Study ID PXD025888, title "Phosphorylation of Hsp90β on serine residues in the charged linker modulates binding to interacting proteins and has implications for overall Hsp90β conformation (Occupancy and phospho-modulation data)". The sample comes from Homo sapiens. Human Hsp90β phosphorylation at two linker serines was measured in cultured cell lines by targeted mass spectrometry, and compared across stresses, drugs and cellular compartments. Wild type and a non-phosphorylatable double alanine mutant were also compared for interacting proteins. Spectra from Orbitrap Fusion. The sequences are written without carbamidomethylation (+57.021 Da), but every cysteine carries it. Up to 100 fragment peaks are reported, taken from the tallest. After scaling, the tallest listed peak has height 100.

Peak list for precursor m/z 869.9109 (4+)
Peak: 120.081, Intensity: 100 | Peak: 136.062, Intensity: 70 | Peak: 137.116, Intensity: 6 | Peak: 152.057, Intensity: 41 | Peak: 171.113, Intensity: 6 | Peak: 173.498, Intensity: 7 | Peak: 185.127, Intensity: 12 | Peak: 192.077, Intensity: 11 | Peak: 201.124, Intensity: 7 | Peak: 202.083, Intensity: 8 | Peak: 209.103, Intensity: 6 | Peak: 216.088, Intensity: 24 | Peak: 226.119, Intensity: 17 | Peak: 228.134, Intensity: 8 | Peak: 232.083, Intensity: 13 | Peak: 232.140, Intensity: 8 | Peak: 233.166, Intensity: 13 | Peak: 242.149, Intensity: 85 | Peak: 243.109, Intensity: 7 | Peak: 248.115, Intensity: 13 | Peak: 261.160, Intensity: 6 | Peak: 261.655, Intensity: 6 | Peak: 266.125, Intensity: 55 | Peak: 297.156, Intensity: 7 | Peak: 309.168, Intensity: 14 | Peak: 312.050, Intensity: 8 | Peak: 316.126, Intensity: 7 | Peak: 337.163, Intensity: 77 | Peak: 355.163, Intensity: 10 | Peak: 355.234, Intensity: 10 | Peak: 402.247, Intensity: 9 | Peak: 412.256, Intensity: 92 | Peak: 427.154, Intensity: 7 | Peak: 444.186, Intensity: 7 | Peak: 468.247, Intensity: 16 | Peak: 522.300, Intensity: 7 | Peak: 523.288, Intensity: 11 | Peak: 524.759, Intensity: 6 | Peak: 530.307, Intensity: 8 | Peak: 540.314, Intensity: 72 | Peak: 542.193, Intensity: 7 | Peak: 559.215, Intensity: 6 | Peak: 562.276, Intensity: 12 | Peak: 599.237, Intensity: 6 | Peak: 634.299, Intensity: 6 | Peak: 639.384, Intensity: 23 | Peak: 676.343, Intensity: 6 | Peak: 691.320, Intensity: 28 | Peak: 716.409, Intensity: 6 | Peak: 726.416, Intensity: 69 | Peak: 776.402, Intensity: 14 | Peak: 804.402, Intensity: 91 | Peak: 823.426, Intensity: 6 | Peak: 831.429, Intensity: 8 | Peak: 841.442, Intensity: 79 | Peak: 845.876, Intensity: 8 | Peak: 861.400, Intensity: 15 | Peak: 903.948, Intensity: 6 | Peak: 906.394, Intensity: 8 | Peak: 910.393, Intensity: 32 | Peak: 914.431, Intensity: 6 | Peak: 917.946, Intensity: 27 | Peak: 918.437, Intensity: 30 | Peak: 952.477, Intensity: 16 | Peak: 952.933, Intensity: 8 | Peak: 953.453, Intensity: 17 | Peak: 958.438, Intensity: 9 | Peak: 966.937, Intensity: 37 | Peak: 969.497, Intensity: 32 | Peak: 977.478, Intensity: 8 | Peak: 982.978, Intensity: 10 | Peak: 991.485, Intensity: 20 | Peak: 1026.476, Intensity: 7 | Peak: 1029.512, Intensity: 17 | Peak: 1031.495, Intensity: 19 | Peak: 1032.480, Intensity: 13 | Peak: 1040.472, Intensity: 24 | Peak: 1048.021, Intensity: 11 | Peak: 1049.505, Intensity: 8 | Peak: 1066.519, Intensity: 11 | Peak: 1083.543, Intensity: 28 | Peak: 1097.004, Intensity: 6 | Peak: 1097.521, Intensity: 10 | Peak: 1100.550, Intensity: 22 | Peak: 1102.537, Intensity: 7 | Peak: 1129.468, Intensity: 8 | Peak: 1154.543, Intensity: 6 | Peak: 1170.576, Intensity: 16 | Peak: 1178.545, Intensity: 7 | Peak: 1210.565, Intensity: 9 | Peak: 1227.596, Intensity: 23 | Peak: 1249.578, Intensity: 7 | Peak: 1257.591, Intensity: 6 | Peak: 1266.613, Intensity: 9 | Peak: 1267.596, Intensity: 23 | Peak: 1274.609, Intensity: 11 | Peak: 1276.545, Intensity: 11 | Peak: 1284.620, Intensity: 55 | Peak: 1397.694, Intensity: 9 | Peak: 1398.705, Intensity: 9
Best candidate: GAHAPQELPQAK[Label:13C(6)15N(2)]GS[Phospho]DDELFLGGSNQDSVQGLGR[Label:13C(6)15N(4)]
Confidence: 99%
Precursor error: +0.6 ppm
Source protein: Hypermethylated in cancer 2 protein (HIC2, Q96JB3)
Taxon: Homo sapiens
Precursor neutral mass: 3475.614 Da
Order not shown by the fragments: G1-H3, P5-Q6, P9-Q10, K12-D16
Fragment ions: 120.081 (imm F), 171.113 (internal LG), 185.127 (y1), 202.083 (internal SN), 209.103 (internal AH), 226.119 (internal PQ), 228.134 (internal VQ), 233.166 (internal LF-CO), 242.149 (y2), 243.109 (internal NQ), 248.115 (b3-H2O), 261.160 (internal LF), 266.125 (b3), 297.156 (internal APQ), 309.168 (a4), 316.126 (internal GGSN), 337.163 (b4), 355.163 (internal PQE), 355.234 (y3), 412.256 (y4), 468.247 (internal PQEL), 523.288 (y5-NH3), 540.314 (y5), 562.276 (b6), 634.299 (y13-NH3++), 639.384 (y6), 691.320 (b7), 726.416 (y7), 776.402 (a8), 804.402 (b8), 823.426 (y8-H2O), 841.442 (y8), 845.876 (b16++), 861.400 (b17-H3PO4++), 910.393 (b17++), 917.946 (b18-H3PO4++), 918.437 (b18-H3PO4++ M+1), 952.477 (y9-NH3), 966.937 (b18++), 969.497 (y9), 991.485 (b19-H3PO4++), 1029.512 (b10), 1040.472 (b19++), 1048.021 (b20-H3PO4++), 1066.519 (y10-NH3), 1083.543 (y10), 1097.004 (b20++), 1097.521 (b20++ M+1), 1100.550 (b11), 1170.576 (y11), 1210.565 (y12-NH3), 1227.596 (y12), 1266.613 (y13-H2O), 1267.596 (y13-NH3), 1284.620 (y13), 1397.694 (y14), 1398.705 (y14 M+1)